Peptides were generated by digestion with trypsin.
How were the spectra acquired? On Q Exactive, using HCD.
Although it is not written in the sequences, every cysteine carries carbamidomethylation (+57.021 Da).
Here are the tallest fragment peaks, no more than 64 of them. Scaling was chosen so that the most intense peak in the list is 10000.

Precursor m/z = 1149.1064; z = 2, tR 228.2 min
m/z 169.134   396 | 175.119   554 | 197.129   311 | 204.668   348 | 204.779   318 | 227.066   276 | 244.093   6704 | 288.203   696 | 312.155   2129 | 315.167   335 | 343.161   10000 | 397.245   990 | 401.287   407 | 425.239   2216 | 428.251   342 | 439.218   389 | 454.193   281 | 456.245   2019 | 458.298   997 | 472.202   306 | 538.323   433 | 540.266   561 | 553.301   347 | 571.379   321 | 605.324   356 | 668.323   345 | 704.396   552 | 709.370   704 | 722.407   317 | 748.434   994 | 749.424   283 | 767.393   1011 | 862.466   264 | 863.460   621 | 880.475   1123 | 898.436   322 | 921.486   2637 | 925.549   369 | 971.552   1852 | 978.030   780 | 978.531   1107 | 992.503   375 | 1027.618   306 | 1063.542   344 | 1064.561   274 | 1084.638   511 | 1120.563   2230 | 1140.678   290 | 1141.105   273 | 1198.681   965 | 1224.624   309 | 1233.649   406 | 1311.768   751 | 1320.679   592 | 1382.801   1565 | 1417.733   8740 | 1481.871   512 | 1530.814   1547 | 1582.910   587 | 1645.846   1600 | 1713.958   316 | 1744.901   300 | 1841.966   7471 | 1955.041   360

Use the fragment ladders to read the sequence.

The precursor is at m/z 1149.1064, its charge is 2+, and its neutral mass is 2296.198 Da.

Reading the y ions from the C-terminus, with water plus a proton (19.018) as the start:
y1 175.119: +156.101 = R
y2 288.203: +113.084 = L/I
y3 401.287: +113.084 = L/I
y 748.434: +347.147 = a gap that this step does not resolve
y 863.460: +115.026 = D
y 992.503: +129.043 = E
y 1063.542: +71.039 = A
y 1120.563: +57.021 = G
y 1233.649: +113.086 = L/I
y 1320.679: +87.030 = S
y 1417.733: +97.054 = P
y 1530.814: +113.081 = L/I
y 1645.846: +115.032 = D
y 1744.901: +99.055 = V
y 1841.966: +97.065 = P
y 1955.041: +113.075 = L/I
What remains between the final y ion and the whole peptide (MH+)? 342.16 = possibly R + W

b ladder, read from the N-terminal end, beginning with a proton (1.007):
b2 244.093: +243.086 = possibly D + Q, or E + N, or G + W
b3 343.161: +99.068 = V
b4 456.245: +113.084 = L/I
b5 553.301: +97.056 = P
b7 767.393: +214.092 = possibly D + V
b8 880.475: +113.082 = L/I
b10 1064.561: +184.086 = possibly P + S

These singly charged ions give only part of the sequence: <243.086>VLPVDLPSLGAED<347.147>LLR. I and L are not distinguished.

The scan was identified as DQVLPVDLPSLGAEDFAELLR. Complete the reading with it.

243.086: DQ, 243.086 by calculation
347.147: FAE, 347.148 by calculation
Total: 2296.195 Da calculated, 2296.198 Da from the precursor.

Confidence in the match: 99%
Peak labels: y1 = 175.12 | y2 = 288.20 | y3 = 401.29 | y6 = 748.43 | y7 = 863.46 | y8 = 992.50 | y9 = 1063.54 | y10 = 1120.56 | y11 = 1233.65 | y12 = 1320.68 | y13 = 1417.73 | y13(2+) = 709.37 | y14 = 1530.81 | y15 = 1645.85 | y16 = 1744.90 | y17 = 1841.97 | y17(2+) = 921.49 | y18 = 1955.04 | y18(2+) = 978.03 | b2 = 244.09 | b3 = 343.16 | b4 = 456.25 | b5 = 553.30 | b7 = 767.39 | b8 = 880.48 | b10 = 1064.56 | b2-NH3 = 227.07 | b4-NH3 = 439.22 | b8-H2O = 862.47 | a3 = 315.17 | a4 = 428.25 | int(PV-CO) = 169.13 | int(PV) = 197.13 | int(PVD) = 312.16 | int(LPVD) = 425.24 | y18(2+) M+1 = 978.53